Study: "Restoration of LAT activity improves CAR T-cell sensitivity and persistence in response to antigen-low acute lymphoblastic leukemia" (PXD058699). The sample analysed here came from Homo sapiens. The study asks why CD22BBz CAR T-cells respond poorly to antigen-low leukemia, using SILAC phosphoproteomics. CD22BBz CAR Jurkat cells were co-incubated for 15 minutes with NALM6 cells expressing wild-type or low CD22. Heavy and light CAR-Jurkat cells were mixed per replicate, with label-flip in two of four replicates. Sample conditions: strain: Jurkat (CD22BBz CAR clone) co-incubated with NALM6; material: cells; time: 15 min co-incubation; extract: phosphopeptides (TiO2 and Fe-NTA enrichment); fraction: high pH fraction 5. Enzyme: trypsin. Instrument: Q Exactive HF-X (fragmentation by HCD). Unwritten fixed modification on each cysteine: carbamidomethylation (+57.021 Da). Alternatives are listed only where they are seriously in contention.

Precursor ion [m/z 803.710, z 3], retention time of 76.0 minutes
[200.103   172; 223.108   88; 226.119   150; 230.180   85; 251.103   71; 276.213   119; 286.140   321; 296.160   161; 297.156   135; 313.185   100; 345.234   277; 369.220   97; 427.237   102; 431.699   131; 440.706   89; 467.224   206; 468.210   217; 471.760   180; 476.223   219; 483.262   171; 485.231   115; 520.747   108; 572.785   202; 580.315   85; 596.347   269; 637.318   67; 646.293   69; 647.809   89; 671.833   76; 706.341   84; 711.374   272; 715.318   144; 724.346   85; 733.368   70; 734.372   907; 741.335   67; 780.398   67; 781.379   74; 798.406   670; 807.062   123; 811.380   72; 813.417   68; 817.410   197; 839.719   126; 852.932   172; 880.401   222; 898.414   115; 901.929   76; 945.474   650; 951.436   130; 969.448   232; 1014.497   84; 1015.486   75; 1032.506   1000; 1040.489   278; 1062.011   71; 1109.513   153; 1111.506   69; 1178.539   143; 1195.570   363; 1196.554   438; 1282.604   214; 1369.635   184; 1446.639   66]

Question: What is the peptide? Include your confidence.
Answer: R(+6)LS(ph)PPSSSAASSYSFSDLNSTR(+6)
P(correct): 0.99
Other possibilities: nothing close

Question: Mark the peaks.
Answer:
* 369.220 = y3
* 483.262 = y4
* 596.347 = y5
* 711.374 = y6
* 798.406 = y7
* 945.474 = y8
* 1032.506 = y9
* 1195.570 = y10
* 1282.604 = y11
* 1369.635 = y12
* 276.213 = b2
* 637.318 = b5
* 724.346 = b6
* 811.380 = b7
* 898.414 = b8
* 969.448 = b9
* 485.231 = b9^2+
* 1040.489 = b10
* 520.747 = b10^2+
* 780.398 = y7-H2O
* 781.379 = y7-NH3
* 1014.497 = y9-H2O
* 1015.486 = y9-NH3
* 1178.539 = y10-NH3
* 345.234 = b3-H3PO4
* 706.341 = b6-H2O
* 880.401 = b8-H2O
* 440.706 = b8-H2O^2+
* 951.436 = b9-H2O
* 476.223 = b9-H2O^2+
* 471.760 = b10-H3PO4^2+
* 1109.513 = b11-H2O
* 1446.639 = b14-H2O
* 223.108 = internal-SY-CO
* 251.103 = internal-SY

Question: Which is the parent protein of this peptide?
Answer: Emerin (EMD, P50402), residues 47 to 68.